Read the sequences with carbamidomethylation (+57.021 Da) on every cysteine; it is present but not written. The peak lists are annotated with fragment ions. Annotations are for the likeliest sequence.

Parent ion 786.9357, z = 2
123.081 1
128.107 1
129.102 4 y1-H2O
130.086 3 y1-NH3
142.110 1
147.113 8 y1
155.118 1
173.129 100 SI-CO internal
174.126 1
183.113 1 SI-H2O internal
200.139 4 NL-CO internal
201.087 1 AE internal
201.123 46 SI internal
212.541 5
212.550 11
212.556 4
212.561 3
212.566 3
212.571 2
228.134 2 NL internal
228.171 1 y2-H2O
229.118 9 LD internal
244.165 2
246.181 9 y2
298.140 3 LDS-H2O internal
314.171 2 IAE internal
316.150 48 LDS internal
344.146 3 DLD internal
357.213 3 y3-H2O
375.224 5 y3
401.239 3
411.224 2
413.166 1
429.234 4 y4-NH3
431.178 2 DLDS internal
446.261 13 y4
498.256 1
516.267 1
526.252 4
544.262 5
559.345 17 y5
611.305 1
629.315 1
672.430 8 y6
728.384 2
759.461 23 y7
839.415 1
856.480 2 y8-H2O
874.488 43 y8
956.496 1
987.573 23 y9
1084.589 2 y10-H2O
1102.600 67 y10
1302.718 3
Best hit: SRNLDLDSIIAEVK
Confidence: 0.99
PTMs: none; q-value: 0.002; Protein match: Keratin, type II cytoskeletal 2 epidermal (KRT2, P35908); Precursor neutral mass: 1571.857 Da; Termini: one end was not made by the enzyme

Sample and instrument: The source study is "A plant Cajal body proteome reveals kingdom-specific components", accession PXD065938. The origin of the sample is Nicotiana benthamiana. Recorded for this sample: material: leaf; extract: streptavidin-enriched biotinylated proteins; treatment: biotin labelling; method: Q Exactive HF, top7; pooled peak list. Cleaved with trypsin. Fragment peaks have been charge-reduced to 1+ wherever their charge could be determined.